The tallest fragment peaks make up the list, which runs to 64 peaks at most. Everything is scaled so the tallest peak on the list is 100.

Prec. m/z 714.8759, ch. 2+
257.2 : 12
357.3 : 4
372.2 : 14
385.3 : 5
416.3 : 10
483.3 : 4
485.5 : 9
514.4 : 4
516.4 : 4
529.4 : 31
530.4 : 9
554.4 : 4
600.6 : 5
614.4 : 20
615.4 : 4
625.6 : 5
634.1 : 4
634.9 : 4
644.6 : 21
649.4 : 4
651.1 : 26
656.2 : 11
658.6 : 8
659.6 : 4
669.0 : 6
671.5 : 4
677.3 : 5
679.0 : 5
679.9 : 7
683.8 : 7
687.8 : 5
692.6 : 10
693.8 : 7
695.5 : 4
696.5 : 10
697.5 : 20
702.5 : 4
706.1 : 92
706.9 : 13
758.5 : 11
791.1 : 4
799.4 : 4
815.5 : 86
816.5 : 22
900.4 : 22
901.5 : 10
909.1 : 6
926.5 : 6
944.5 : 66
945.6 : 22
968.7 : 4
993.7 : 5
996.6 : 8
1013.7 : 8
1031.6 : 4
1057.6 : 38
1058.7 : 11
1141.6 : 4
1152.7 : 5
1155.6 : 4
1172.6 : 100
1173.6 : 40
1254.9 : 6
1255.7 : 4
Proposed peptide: [Carbamidomethyl]-AKDIEGNDIQLR (moderate) / AK[Carbamidomethyl]DIEGNDIQLR (very weak)
Positional isomers that this scan does not fully resolve.
Fragment assignments, assuming the first:
- b2, 257.2
- b3, 372.2
- y3, 416.3
- b4, 485.5
- y4, 529.4
- y4 isotope, 530.4
- b5, 614.4
- b5 isotope, 615.4
- y5, 644.6
- y11++, 651.1
- b6, 671.5
- precursor-H2O++, 706.1
- y6, 758.5
- y7, 815.5
- y7 isotope, 816.5
- b8, 900.4
- b8 isotope, 901.5
- y8-H2O, 926.5
- y8, 944.5
- y8 isotope, 945.6
- b9-NH3, 996.6
- b9, 1013.7
- y9, 1057.6
- y9 isotope, 1058.7
- b10, 1141.6
- y10-NH3, 1155.6
- y10, 1172.6
- y10 isotope, 1173.6

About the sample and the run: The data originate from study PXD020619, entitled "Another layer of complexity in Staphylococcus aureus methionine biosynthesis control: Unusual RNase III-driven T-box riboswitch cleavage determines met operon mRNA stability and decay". Biological source: Staphylococcus aureus subsp. aureus str. Newman. The sample: strain: Newman; material: cells; medium: chemically defined medium without methionine; treatment: methionine addition after methionine deprivation; dose: 10 mM methionine; time: 60 min after methionine addition; method: Orbitrap Elite, label-free. Protease for the digest: trypsin. Fragmentation was done with CID. Fragment masses are of low resolution, good to about 0.5 m/z.